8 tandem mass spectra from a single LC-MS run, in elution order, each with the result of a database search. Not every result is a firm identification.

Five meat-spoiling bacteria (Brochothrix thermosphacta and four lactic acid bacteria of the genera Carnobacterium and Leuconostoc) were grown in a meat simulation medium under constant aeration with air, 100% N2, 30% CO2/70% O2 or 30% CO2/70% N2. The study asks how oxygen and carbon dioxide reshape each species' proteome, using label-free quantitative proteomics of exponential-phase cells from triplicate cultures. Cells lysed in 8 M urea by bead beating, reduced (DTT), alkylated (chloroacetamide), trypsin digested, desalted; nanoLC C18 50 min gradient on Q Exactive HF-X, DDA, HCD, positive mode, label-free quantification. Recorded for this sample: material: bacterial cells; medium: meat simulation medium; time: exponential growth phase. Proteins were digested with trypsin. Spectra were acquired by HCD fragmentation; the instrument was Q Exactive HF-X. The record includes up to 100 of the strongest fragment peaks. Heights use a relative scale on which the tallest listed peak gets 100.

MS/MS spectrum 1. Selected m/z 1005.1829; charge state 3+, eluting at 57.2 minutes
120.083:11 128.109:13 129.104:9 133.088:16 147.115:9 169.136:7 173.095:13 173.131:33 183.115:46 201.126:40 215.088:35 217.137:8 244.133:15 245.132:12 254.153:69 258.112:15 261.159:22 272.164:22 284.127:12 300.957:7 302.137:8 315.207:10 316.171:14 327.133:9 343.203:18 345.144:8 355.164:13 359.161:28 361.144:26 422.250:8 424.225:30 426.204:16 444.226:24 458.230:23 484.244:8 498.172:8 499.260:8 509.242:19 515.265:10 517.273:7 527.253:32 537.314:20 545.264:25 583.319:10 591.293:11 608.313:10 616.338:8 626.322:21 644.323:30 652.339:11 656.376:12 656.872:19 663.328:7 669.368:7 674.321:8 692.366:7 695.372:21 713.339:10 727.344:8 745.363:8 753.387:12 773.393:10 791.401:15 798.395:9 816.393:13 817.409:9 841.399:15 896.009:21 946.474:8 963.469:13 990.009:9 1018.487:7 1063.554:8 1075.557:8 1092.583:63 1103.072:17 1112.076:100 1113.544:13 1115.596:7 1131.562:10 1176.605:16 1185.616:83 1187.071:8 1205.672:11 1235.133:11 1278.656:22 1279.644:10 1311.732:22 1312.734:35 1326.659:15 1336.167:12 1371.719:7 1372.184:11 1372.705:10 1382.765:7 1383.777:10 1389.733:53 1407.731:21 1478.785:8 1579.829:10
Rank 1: VTAADSVFPFAQAETAW(ox)LPNKTDIYNK
P(correct): 90%
Labelled peaks: Imm-F at 120.083, y1-H2O at 129.104, y1 at 147.115, internal TA at 173.095, a2 at 173.131, b2-H2O at 183.115, b2 at 201.126, internal FP-CO at 217.137, y2-NH3 at 244.133, internal FP at 245.132, b3-H2O at 254.153, internal AAD at 258.112, y2 at 261.159, b3 at 272.164, internal DSV-H2O at 284.127, internal DSV at 302.137, a4 at 315.207, internal W(ox)L at 316.171, b4 at 343.203, internal AADS at 345.144, internal TAAD at 359.161, y3 at 424.225, internal PFAQ at 444.226, b5 at 458.230, internal PFAQA at 515.265, b6-H2O at 527.253, y4 at 537.314, b6 at 545.264, b7-H2O at 626.322, y5 at 652.339, internal PNKTDI at 669.368, y11-H2O^2 at 695.372, y6 at 753.387, b8-H2O at 773.393, b8 at 791.401, y17^2 at 990.009, y18^2 at 1063.554, y9-NH3 at 1075.557, y9 at 1092.583, y19-H2O^2 at 1103.072, y19^2 at 1112.076, y20-H2O^2 at 1176.605, y20^2 at 1185.616, y10 at 1205.672, y21^2 at 1235.133, y22^2 at 1278.656, y23^2 at 1336.167, y11-H2O at 1389.733, y11 at 1407.731, y12 at 1478.785, y13 at 1579.829

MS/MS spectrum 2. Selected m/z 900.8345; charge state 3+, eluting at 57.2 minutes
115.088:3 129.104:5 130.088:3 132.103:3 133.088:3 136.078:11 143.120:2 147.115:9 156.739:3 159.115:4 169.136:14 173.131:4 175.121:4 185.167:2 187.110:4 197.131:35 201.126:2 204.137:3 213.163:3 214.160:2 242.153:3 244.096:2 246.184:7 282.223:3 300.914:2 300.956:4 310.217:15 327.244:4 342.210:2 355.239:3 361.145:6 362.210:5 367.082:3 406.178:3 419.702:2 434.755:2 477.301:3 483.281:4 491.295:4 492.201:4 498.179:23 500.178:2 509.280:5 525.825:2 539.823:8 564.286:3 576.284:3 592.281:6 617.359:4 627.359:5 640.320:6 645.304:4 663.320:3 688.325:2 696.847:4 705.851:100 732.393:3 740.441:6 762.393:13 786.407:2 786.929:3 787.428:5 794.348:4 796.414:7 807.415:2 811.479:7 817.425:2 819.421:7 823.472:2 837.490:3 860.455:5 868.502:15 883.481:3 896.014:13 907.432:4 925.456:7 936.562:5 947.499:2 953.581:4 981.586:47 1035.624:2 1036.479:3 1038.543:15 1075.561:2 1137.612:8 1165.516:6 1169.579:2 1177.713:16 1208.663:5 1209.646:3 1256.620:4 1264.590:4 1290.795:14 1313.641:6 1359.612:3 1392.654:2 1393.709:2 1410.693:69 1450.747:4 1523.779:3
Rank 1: AKEQAVLAGIPVIPGSN(-nh3)GPVSDLEEVK
P(correct): 65%
Labelled peaks: y1-H2O at 129.104, y1-NH3 at 130.088, y1 at 147.115, internal VS-CO at 159.115, internal PV-CO at 169.136, internal VL-CO at 185.167, internal VS at 187.110, internal PV at 197.131, internal VL at 213.163, internal LAG at 242.153, y2 at 246.184, internal IPV at 310.217, internal AVLA at 355.239, b7-NH3^2 at 362.210, b9^2 at 434.755, b10^2 at 491.295, b11^2 at 539.823, y5 at 617.359, b6 at 627.359, y14-H2O^2 at 696.847, y14^2 at 705.851, y6 at 732.393, b7 at 740.441, y15^2 at 762.393, b8 at 811.479, y7 at 819.421, y17^2 at 860.455, b9 at 868.502, b10 at 981.586, y11 at 1169.579, b12 at 1177.713, y12 at 1256.620, b13 at 1290.795, y13 at 1313.641, y14 at 1410.693, y15 at 1523.779

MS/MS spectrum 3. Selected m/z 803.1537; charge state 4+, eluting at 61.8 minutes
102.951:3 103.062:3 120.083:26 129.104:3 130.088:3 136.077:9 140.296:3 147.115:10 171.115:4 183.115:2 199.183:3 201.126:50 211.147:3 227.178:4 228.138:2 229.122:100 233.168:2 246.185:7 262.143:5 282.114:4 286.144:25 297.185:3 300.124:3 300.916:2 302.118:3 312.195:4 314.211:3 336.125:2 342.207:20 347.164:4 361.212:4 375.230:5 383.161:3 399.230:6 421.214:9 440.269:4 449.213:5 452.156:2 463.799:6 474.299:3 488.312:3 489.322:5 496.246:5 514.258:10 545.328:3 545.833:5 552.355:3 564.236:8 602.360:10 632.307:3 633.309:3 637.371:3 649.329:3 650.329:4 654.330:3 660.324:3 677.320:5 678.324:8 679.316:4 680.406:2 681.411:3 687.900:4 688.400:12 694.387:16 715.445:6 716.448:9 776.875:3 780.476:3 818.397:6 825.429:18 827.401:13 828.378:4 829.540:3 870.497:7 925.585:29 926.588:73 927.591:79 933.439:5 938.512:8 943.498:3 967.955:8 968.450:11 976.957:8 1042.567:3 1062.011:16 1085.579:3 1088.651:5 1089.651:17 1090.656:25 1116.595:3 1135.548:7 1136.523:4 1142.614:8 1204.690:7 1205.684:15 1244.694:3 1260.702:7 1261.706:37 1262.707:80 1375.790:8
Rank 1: GLREDEIQTNHQMTPDSIGFIMGYLVDK with an M+2 precursor
P(correct): 99%
Labelled peaks: Imm-F at 120.083, y1-H2O at 129.104, y1-NH3 at 130.088, Imm-Y at 136.077, y1 at 147.115, b2 at 171.115, y2 at 262.143, y3 at 361.212, y4 at 474.299, y5 at 637.371, y6 at 694.387, b13^2 at 776.875, b14-H2O^2 at 818.397, y7 at 825.429, b14^2 at 827.401, b16^2 at 933.439, y8 at 938.512, b17-H2O^2 at 967.955, b17-NH3^2 at 968.450, b17^2 at 976.957, b19^2 at 1062.011, y9 at 1085.579, b20^2 at 1135.548, y10 at 1142.614

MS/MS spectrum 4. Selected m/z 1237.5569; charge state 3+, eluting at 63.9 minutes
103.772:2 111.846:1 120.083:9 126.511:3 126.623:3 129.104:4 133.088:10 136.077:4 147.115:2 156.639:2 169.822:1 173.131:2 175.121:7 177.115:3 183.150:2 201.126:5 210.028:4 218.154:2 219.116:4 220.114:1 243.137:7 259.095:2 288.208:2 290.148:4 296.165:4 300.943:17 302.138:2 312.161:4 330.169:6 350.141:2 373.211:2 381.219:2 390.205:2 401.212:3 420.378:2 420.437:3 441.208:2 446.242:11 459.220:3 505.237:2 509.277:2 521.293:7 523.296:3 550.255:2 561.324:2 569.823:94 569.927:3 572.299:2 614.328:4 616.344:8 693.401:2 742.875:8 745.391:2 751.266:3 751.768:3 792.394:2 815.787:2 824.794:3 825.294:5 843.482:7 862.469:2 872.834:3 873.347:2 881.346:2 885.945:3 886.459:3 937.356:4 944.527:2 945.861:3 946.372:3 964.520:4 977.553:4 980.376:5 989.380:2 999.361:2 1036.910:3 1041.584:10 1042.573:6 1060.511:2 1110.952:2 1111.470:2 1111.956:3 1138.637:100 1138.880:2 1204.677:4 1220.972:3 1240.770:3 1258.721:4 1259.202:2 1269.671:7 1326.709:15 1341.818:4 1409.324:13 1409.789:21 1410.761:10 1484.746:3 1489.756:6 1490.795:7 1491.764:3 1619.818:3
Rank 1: EEGNDEAHEMDEDFLESLEYGMPPTGGLGIGVDR with an M+2 precursor
P(correct): 98%
Labelled peaks: Imm-F at 120.083, Imm-Y at 136.077, internal SL-CO at 173.131, y1 at 175.121, internal SL at 201.126, internal LE at 243.137, b2 at 259.095, y2 at 290.148, internal PPT at 296.165, internal LES-H2O at 312.161, internal LES at 330.169, internal EYG at 350.141, internal FLE at 390.205, y4 at 446.242, internal EDFL at 505.237, y11^2 at 521.293, internal PPTGGL at 523.296, y12^2 at 569.823, y6 at 616.344, y15^2 at 745.391, b13^2 at 751.266, b13^2 M+1 at 751.768, b14-H2O^2 at 815.787, b14^2 at 824.794, b14^2 M+1 at 825.294, y9 at 843.482, b15-NH3^2 at 872.834, b15^2 at 881.346, b16-NH3^2 at 937.356, y10 at 944.527, b16^2 at 945.861, b17-H2O^2 at 980.376, b17^2 at 989.380, b18-H2O^2 at 1036.910, y11 at 1041.584, y12 at 1138.637, y13 at 1269.671, y14 at 1326.709, y15 at 1489.756

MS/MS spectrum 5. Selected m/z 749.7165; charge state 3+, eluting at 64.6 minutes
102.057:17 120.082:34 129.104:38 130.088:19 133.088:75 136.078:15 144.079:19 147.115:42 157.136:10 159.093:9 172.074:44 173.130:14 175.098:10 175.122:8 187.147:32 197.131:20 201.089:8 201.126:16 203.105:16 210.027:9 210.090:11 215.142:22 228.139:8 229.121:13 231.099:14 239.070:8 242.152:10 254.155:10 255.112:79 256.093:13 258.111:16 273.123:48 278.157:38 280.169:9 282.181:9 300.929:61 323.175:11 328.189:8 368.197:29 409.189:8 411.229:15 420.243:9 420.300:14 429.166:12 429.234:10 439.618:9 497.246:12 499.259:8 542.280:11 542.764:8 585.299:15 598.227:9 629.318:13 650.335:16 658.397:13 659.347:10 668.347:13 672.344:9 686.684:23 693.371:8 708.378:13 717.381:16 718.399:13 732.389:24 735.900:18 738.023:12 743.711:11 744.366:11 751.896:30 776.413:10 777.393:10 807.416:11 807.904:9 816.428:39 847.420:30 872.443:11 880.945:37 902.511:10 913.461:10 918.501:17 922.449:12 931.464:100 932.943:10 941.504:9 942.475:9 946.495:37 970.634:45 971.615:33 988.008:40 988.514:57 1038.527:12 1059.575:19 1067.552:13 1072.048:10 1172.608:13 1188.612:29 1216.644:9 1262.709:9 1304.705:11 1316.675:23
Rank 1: NGTLTEESVQEIVDH(cam)FIMK
P(correct): 70%
Labelled peaks: Imm-E at 102.057, Imm-F at 120.082, y1-H2O at 129.104, y1-NH3 at 130.088, a2 at 144.079, y1 at 147.115, b2 at 172.074, internal TL-CO at 187.147, internal TL-H2O at 197.131, internal TE-CO at 203.105, internal TL at 215.142, internal VQ at 228.139, internal TE at 231.099, b3-H2O at 255.112, b3-NH3 at 256.093, internal QE at 258.111, b3 at 273.123, y2 at 278.157, internal IVD at 328.189, b4-H2O at 368.197, internal VDH(cam) at 409.189, y10-NH3^2 at 650.335, y11^2 at 708.378, y5 at 732.389, prec-H2O^3 at 743.711, y12^2 at 751.896, y13-H2O^2 at 807.416, y13-NH3^2 at 807.904, y13^2 at 816.428, y6 at 847.420, y14-NH3^2 at 872.443, y14^2 at 880.945, y15-H2O^2 at 922.449, y15^2 at 931.464, y7 at 946.495, y16^2 at 988.008, y16^2 M+1 at 988.514, y17^2 at 1038.527, y8 at 1059.575, y9 at 1188.612, y10 at 1316.675

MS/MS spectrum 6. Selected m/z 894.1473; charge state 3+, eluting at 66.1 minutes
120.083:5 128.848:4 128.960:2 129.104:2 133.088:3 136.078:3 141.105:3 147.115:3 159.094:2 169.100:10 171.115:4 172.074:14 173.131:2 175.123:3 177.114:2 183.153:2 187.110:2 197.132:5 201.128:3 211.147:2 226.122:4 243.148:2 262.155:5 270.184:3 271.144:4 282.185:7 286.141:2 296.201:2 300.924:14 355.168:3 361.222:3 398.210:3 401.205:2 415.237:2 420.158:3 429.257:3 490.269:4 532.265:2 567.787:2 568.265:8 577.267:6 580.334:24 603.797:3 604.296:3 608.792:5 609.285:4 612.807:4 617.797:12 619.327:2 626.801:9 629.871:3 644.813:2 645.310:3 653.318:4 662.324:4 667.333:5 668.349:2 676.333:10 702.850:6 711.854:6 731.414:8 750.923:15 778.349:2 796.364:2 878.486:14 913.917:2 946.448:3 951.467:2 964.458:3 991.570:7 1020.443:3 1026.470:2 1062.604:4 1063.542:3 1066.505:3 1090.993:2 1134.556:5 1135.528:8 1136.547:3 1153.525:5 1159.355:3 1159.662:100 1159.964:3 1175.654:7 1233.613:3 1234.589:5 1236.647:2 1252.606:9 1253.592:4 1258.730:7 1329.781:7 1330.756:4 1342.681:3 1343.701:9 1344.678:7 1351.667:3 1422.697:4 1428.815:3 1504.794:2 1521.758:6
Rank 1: GNVPSH(ox)TEIDSVVAVPALFLQEVSR
P(correct): 45%
Alternative assignments: GNVP(ox)SHTEIDSVVAVPALFLQEVSR, probability 25%
Same sequence; the site is what is uncertain.
Labelled peaks, assuming the first: Imm-F at 120.083, internal PA-CO at 141.105, internal PA at 169.100, internal VA at 171.115, b2 at 172.074, y1 at 175.123, internal SV at 187.110, internal VP at 197.132, a3 at 243.148, y2 at 262.155, internal VVA at 270.184, b3 at 271.144, internal PAL at 282.185, b7^2 at 355.168, y3 at 361.222, internal NVPS at 398.210, internal DSVV at 401.205, internal PALF at 429.257, y4 at 490.269, b11-H2O^2 at 568.265, b11^2 at 577.267, y10^2 at 580.334, b12-H2O^2 at 617.797, b12^2 at 626.801, y11^2 at 629.871, b13-H2O^2 at 667.333, b13^2 at 676.333, b14-H2O^2 at 702.850, b14^2 at 711.854, y6 at 731.414, y7 at 878.486, b9 at 951.467, y8 at 991.570, y9 at 1062.604, b10 at 1066.505, b11-H2O at 1135.528, b11 at 1153.525, y10 at 1159.662, b12-H2O at 1234.589, b12 at 1252.606, y11 at 1258.730, y12 at 1329.781, b13 at 1351.667, b14 at 1422.697, b15 at 1521.758

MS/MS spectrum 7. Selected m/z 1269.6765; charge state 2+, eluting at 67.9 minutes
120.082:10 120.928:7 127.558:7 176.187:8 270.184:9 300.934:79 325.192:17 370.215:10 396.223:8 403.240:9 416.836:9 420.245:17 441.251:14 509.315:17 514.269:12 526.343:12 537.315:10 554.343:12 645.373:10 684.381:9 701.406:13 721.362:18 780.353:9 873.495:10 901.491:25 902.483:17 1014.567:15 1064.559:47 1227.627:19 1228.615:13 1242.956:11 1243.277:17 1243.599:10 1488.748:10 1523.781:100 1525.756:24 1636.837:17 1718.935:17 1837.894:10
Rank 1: ALGQALFAELPQAYPFVC(cam)LDSVK with an M+1 precursor
P(correct): 90%
Labelled peaks: Imm-F at 120.082, b4 at 370.215, internal ALFA at 403.240, b5 at 441.251, a6 at 526.343, b6-NH3 at 537.315, b6 at 554.343, b7-NH3 at 684.381, b7 at 701.406, y6 at 721.362, a9 at 873.495, b9 at 901.491, b10 at 1014.567, y9 at 1064.559, y10 at 1227.627, y13 at 1523.781, y14 at 1636.837

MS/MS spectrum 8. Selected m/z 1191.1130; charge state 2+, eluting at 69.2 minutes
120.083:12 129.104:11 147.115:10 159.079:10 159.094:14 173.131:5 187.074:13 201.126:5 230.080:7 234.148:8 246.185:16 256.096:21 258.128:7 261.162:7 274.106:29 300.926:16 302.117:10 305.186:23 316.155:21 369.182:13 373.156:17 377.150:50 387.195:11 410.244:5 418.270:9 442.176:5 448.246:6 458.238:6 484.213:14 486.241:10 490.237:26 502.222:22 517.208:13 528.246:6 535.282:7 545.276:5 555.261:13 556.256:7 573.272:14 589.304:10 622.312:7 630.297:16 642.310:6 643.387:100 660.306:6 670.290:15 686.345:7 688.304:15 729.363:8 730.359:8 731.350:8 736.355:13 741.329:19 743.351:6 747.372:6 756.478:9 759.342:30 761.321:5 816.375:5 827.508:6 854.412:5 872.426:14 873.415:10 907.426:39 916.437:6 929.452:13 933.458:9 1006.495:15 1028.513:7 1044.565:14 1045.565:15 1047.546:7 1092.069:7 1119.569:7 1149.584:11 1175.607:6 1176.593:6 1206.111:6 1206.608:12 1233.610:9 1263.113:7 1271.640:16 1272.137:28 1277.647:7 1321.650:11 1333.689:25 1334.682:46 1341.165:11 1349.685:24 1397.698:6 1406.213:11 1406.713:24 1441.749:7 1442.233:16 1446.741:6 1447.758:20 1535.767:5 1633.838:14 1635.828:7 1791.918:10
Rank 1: NDFLVSAWLGTMGC(cam)ALPGAIASK with an M+2 precursor
P(correct): 99%
Labelled peaks: Imm-F at 120.083, y1-H2O at 129.104, y1 at 147.115, Imm-W at 159.094, b2 at 230.080, y2 at 234.148, y3 at 305.186, b3 at 377.150, internal PGAIA at 410.244, y4 at 418.270, b4 at 490.237, b5 at 589.304, y7 at 643.387, b7-H2O at 729.363, b7 at 747.372, y8 at 756.478, y9 at 827.508, b8-NH3 at 916.437, b8 at 933.458, y11 at 1044.565, y11 M+1 at 1045.565, y12 at 1175.607, y14 at 1333.689, y14 M+1 at 1334.682